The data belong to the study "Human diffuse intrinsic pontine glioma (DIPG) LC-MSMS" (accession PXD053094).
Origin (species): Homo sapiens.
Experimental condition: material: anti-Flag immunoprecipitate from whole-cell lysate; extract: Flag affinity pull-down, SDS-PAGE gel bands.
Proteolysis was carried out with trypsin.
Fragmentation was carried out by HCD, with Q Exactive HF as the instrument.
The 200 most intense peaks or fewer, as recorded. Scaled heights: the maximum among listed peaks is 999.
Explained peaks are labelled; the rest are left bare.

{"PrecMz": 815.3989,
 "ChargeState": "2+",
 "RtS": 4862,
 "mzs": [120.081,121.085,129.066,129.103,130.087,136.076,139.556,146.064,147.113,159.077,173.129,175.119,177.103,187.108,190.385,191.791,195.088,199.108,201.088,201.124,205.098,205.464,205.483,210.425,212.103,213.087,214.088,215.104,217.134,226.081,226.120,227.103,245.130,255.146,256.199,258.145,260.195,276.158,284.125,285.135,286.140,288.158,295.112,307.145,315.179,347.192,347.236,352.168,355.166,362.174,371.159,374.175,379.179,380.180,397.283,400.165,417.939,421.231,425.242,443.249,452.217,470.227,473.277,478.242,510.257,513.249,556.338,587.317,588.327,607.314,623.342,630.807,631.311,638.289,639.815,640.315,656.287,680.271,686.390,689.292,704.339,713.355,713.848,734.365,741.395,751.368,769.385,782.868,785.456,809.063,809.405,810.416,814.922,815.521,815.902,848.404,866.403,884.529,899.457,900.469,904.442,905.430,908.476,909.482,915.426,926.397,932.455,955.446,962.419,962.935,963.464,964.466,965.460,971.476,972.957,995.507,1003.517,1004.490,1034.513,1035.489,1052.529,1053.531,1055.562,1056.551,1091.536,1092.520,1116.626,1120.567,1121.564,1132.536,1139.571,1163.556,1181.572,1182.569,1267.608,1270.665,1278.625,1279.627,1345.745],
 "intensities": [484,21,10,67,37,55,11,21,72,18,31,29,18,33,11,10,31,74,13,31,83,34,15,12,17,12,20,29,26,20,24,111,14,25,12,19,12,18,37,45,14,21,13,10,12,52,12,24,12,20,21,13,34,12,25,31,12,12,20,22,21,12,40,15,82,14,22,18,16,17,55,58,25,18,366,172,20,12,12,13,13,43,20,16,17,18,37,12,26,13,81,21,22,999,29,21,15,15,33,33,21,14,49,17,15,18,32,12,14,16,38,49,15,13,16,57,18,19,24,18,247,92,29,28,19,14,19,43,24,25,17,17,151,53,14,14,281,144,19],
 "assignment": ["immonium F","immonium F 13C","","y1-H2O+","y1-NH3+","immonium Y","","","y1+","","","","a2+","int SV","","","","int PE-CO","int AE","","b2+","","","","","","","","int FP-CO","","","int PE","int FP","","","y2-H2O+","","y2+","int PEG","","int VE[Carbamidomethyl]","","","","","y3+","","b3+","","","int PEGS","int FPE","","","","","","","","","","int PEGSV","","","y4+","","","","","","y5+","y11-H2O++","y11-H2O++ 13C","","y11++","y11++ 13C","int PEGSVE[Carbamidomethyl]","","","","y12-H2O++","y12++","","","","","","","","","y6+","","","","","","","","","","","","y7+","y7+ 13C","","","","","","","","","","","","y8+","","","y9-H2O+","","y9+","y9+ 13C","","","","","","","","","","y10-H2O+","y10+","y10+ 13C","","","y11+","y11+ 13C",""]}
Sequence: FGFPEGSVE[Carbamidomethyl]LYAEK
Probability: 90%
Not ruled out: none close
Molecular formula: C76H108N16O24
Theoretical neutral mass: 1628.7722 Da
Precursor mass error: +6.8 ppm
Share of listed intensity explained: 54%
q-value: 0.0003
From protein: Small ribosomal subunit protein uS3 (RPS3, P23396)
Residues: 77-90
Species: Homo sapiens
Measured neutral mass: 1628.783 Da
Order taken from the database: F1-G2